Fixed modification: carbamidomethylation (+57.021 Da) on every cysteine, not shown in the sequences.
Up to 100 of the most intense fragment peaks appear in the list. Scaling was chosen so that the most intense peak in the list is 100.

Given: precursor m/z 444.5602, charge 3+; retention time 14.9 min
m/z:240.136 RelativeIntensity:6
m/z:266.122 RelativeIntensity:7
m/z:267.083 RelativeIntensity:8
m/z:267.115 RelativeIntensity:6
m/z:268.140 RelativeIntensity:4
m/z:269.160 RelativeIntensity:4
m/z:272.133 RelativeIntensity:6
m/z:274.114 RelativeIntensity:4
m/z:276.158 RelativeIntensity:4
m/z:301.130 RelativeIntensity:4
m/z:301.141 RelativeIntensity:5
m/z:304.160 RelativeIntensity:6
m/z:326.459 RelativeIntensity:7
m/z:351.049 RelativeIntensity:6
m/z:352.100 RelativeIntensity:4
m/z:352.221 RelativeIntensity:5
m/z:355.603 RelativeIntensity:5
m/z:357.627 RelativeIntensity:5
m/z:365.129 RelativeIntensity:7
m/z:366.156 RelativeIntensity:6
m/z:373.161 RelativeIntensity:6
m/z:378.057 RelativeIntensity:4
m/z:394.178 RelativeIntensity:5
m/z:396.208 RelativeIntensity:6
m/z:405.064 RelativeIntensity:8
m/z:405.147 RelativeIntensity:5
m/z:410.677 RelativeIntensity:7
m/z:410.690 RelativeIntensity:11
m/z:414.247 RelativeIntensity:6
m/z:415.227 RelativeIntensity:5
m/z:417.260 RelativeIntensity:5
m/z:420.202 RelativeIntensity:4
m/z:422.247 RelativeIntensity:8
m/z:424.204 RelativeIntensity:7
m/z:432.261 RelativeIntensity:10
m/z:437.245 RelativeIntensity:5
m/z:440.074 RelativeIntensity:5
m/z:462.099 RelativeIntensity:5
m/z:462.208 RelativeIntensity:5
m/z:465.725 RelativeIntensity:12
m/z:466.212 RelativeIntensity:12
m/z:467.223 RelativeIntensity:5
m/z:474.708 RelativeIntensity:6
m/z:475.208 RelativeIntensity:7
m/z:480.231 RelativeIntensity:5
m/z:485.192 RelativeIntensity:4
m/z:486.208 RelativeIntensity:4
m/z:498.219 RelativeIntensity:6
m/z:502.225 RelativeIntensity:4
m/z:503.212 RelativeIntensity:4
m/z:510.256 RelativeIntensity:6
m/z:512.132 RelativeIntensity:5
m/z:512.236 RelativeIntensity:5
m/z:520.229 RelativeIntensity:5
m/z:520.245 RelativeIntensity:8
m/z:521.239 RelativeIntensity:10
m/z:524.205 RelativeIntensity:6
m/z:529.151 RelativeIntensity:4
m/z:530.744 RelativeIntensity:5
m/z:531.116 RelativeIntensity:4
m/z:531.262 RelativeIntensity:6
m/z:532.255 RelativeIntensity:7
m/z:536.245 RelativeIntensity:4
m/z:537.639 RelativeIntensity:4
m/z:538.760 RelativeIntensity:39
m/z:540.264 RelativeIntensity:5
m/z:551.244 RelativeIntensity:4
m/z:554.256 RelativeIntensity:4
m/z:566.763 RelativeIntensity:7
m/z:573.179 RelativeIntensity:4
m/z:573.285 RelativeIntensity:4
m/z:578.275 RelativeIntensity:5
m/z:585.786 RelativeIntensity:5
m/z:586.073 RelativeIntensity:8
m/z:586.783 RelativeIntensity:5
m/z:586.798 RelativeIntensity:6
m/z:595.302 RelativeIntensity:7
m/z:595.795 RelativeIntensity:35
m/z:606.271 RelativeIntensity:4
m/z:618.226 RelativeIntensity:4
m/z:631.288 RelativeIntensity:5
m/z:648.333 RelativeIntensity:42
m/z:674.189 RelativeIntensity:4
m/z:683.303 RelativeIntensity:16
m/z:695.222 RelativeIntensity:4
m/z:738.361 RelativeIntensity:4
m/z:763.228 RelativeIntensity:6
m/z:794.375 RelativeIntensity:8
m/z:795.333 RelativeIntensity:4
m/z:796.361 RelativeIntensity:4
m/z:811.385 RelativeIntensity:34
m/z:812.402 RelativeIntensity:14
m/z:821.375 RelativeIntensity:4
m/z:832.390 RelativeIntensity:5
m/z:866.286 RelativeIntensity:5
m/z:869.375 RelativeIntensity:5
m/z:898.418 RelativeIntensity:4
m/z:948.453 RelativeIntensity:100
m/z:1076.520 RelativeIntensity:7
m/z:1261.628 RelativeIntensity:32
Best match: AALGAHYTDREK (almost certain, 99%)
Theoretical neutral mass: 1330.6630 Da
Mass error: -3.1 ppm
Bonds covered: 8 of 11
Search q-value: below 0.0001
Protein match: site-specific DNA-methyltransferase (adenine-specific) (CCNA_00869, A0A0H3C6H9)
Species: Caulobacter vibrioides
Precursor neutral mass: 1330.659 Da
Identified fragments: 948.453 = y(7), 648.333 = y(5), 538.760 = y(9) 2+, 811.385 = y(6), 465.725 = y(7)-H2O 2+, 466.212 = y(7)-NH3 2+, 432.261 = y(3), 520.245 = b(10)-NH3 2+, 794.375 = y(6)-NH3, 1076.520 = y(9), 595.302 = y(10) 2+, 414.247 = y(3)-H2O, 510.256 = y(8) 2+, 586.783 = y(10)-NH3 2+, 415.227 = y(3)-NH3, 502.225 = internal TDRE, 536.245 = internal YTDR, 276.158 = y(2)

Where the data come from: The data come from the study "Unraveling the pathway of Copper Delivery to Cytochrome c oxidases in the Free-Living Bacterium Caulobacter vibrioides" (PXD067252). Material from Caulobacter vibrioides NA1000 was analysed. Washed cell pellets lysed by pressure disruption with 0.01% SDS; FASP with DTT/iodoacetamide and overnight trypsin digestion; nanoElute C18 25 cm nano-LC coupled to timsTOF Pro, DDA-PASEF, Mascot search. Recorded for this sample: strain: NA1000; material: whole cells. The sample was digested using trypsin. Instrument = timsTOF Pro.